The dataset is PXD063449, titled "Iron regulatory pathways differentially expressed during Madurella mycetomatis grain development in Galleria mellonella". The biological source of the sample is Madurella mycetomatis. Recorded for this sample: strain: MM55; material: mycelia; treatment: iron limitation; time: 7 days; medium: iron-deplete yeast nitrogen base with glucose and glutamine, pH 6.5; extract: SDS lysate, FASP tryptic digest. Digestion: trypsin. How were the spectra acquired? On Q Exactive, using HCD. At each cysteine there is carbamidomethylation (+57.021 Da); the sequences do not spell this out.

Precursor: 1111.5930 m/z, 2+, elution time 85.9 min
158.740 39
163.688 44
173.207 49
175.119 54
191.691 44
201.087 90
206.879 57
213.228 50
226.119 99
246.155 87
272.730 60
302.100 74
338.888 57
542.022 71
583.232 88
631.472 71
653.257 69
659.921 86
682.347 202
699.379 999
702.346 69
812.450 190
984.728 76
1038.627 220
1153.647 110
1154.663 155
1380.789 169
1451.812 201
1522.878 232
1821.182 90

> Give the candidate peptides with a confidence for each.
EAVEGDVAANLDLLIPQVEAR
Estimated confidence: 0.90
Runners-up: none in contention

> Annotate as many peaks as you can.
y1 (175.119) | b2 (201.087) | PQ internal (226.119) | y2 (246.155) | EGD internal (302.100) | b6-H2O (583.232) | y6-NH3 (682.347) | y6 (699.379) | y7 (812.450) | y9 (1038.627) | y10 (1153.647) | y12 (1380.789) | y13 (1451.812) | y14 (1522.878)

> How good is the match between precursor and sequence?
Computed m/z 1111.5868, giving +5.6 ppm error.

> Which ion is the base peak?
Ion: y6. m/z: 699.379. Corresponds to the last 6 residues (PQVEAR), charge 1+.